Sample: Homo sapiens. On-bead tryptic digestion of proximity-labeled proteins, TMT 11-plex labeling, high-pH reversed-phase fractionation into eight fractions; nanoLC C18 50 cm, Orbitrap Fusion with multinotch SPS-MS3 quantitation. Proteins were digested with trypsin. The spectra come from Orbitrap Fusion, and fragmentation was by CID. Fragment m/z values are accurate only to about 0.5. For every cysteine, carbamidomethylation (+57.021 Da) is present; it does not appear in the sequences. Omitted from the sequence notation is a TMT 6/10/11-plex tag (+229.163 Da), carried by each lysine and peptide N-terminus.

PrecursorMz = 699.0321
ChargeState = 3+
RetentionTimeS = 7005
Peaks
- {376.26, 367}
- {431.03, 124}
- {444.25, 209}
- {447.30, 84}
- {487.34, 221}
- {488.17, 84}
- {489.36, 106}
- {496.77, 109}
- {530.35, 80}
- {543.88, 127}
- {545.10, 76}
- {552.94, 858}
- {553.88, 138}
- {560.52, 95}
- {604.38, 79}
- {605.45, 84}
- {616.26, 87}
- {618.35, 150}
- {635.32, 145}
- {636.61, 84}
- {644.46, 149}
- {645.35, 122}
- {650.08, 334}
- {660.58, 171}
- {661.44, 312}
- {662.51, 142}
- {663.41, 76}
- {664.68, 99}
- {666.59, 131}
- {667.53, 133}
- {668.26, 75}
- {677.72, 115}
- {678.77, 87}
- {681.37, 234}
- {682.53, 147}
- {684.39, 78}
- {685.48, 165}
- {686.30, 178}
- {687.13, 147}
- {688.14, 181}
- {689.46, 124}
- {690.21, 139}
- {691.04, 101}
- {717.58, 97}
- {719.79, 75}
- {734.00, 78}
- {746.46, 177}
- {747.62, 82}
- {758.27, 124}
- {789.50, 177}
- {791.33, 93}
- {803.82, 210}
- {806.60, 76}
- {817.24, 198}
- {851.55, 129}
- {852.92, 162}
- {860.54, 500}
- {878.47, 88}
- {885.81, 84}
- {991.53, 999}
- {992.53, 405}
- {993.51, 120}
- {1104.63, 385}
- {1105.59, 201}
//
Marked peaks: 376.26 (y1), 489.36 (y2), 604.38 (y3), 661.44 (y4), 789.50 (y5), 1104.63 (y8), 552.94 (y8^2+), 791.33 (b5), 878.47 (b6), 991.53 (b7), 746.46 (b12^2+), 803.82 (b13^2+), 860.54 (b14^2+), 851.55 (b14-H2O^2+), 644.46 (b4 or y4-NH3), 662.51 (y4 iso1), 992.53 (b7 iso1), 1105.59 (y8 iso1)
Candidate: VEADM[+15.9949]SLPSMQGDLK, probability 0.99
Elemental formula: C83[13C]8H153N19[15N]2O30S2 | Theoretical neutral mass: 2094.0743 Da | Share of listed intensity explained: 48% | Cleavages seen: 8 of 14 | Taxon: Homo sapiens | Neutral mass: 2094.074 Da